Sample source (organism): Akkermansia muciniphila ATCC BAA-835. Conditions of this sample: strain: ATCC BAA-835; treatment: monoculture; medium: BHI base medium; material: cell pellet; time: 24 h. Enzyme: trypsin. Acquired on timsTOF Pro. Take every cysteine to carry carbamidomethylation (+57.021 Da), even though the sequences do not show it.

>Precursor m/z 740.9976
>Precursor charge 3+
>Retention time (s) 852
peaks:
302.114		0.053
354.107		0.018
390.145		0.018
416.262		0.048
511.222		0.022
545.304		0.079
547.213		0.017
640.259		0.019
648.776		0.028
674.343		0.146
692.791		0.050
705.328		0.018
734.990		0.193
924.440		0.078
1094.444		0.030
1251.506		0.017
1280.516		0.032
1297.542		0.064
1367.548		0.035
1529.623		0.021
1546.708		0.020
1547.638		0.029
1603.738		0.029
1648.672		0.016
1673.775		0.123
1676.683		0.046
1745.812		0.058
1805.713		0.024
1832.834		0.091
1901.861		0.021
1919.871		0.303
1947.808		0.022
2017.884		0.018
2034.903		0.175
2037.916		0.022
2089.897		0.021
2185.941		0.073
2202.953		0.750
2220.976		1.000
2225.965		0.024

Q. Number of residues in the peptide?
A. Peptide length = 21 residues.

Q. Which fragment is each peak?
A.
- y4, 416.262
- y5 +E, 545.304
- y6 +E, 674.343
- y8 +SY, 924.440
- y13(2+), 705.328
- y14 +H, 1546.708
- y15 +G, 1603.738
- y17 +AA, 1745.812
- y18 +S, 1832.834
- y19 +S, 1919.871
- y20 +D, 2034.903
- b2 +WD, 302.114
- b5 +SSA, 547.213
- b13, 1297.542
- b14(2+) +S, 692.791
- b15 +Y, 1547.638
- b16 +E, 1676.683
- b17 +E, 1805.713
- b19 +AA, 1947.808
- y19-H2O, 1901.861
- y20-NH3, 2017.884
- b15-H2O, 1529.623
- precursor-H2O(3+), 734.990
- precursor, 2220.976

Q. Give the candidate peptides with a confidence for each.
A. WDSSAAGHLDAGESYEEAAVR, confident, 99%

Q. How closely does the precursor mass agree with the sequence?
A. By calculation the m/z is 740.9979, which means an error of -0.4 ppm.

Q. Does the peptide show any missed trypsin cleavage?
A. There are none.

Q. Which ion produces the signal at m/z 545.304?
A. For m/z 545.304, the assignment is y5: the last 5 residues (EAAVR), charge 1+.